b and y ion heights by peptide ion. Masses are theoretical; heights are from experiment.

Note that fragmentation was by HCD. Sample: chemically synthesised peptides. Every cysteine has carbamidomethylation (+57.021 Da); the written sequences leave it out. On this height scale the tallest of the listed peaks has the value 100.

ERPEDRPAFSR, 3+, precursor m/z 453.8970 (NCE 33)
mass=175.119, height=44 (y1); mass=262.151, height=5 (y2); mass=286.151, height=17 (b2); mass=289.158, height=13 (y5^2)
mass=367.209, height=44 (y6^2); mass=383.204, height=3 (b3); mass=392.191, height=30 (b6^2); mass=409.219, height=17 (y3)
mass=424.722, height=42 (y7^2); mass=476.236, height=6 (b8^2); mass=480.257, height=15 (y4); mass=489.244, height=8 (y8^2)
mass=512.246, height=17 (b4); mass=537.770, height=100 (y9^2); mass=549.770, height=7 (b9^2); mass=577.309, height=66 (y5)
mass=593.286, height=8 (b10^2); mass=627.273, height=23 (b5)

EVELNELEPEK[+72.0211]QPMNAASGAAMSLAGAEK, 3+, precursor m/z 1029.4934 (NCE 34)
mass=147.113, height=24 (y1); mass=229.118, height=36 (b2); mass=276.155, height=16 (y2); mass=347.193, height=14 (y3)
mass=358.161, height=53 (b3); mass=404.214, height=69 (y4); mass=471.245, height=12 (b4); mass=475.251, height=56 (y5)
mass=582.290, height=8 (y13^2); mass=585.288, height=23 (b5); mass=588.335, height=30 (y6); mass=675.367, height=51 (y7)
mass=714.330, height=47 (b6); mass=788.877, height=8 (y17^2); mass=806.408, height=43 (y8); mass=827.415, height=18 (b7)
mass=877.445, height=53 (y9); mass=948.482, height=19 (y10); mass=956.457, height=17 (b8); mass=1005.503, height=58 (y11)
mass=1066.012, height=14 (y21^2); mass=1092.535, height=100 (y12); mass=1163.573, height=71 (y13); mass=1234.610, height=38 (y14)
mass=1348.653, height=39 (y15); mass=1382.669, height=9 (b11); mass=1479.693, height=8 (y16); mass=1576.746, height=73 (y17)

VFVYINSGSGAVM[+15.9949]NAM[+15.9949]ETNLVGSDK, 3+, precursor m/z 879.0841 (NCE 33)
mass=147.113, height=16 (y1); mass=247.144, height=100 (b2); mass=262.140, height=10 (y2); mass=346.213, height=49 (b3)
mass=349.172, height=12 (y3); mass=406.193, height=79 (y4); mass=505.262, height=42 (y5); mass=509.276, height=11 (b4)
mass=618.346, height=8 (y6); mass=622.360, height=4 (b5); mass=732.389, height=16 (y7); mass=833.436, height=25 (y8)
mass=962.479, height=28 (y9); mass=1095.547, height=5 (b11); mass=1109.514, height=28 (y10); mass=1180.551, height=13 (y11)
mass=1294.594, height=12 (y12); mass=1441.630, height=7 (y13); mass=1540.698, height=6 (y14)

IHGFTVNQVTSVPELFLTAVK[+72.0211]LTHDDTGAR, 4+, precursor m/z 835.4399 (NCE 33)
mass=175.119, height=10 (y1); mass=246.156, height=2 (y2); mass=251.150, height=15 (b2); mass=303.178, height=2 (y3)
mass=308.172, height=4 (b3); mass=328.182, height=2 (b6^2); mass=385.203, height=10 (b7^2); mass=386.173, height=2 (y7^2)
mass=404.225, height=28 (y4); mass=449.233, height=34 (b8^2); mass=455.240, height=5 (b4); mass=498.767, height=10 (b9^2)
mass=519.252, height=15 (y5); mass=549.291, height=5 (b10^2); mass=556.288, height=11 (b5); mass=592.807, height=2 (b11^2)
mass=593.297, height=5 (y10^2); mass=634.279, height=13 (y6); mass=642.341, height=2 (b12^2); mass=642.831, height=4 (y11^2)
mass=655.356, height=30 (b6); mass=678.349, height=6 (y12^2); mass=686.029, height=10 (y18^3); mass=728.873, height=16 (y13^2)
mass=769.399, height=21 (b7); mass=771.338, height=22 (y7); mass=785.415, height=14 (y14^2); mass=785.430, height=14 (b21^3)
mass=858.949, height=15 (y15^2); mass=872.386, height=34 (y8); mass=897.458, height=60 (b8); mass=915.491, height=15 (y16^2)
mass=980.013, height=5 (y17^2); mass=985.470, height=33 (y9); mass=996.526, height=15 (b9); mass=1028.539, height=100 (y18^2)
mass=1078.073, height=5 (y19^2); mass=1097.574, height=2 (b10); mass=1121.589, height=6 (y20^2); mass=1172.113, height=11 (y21^2)
mass=1184.606, height=4 (b11); mass=1185.586, height=46 (y10); mass=1221.647, height=2 (y22^2); mass=1283.674, height=6 (b12)
mass=1284.654, height=31 (y11); mass=1285.677, height=17 (y23^2); mass=1355.691, height=27 (y12); mass=1456.739, height=38 (y13)
mass=1569.823, height=15 (y14); mass=1716.891, height=6 (y15); mass=1829.976, height=2 (y16)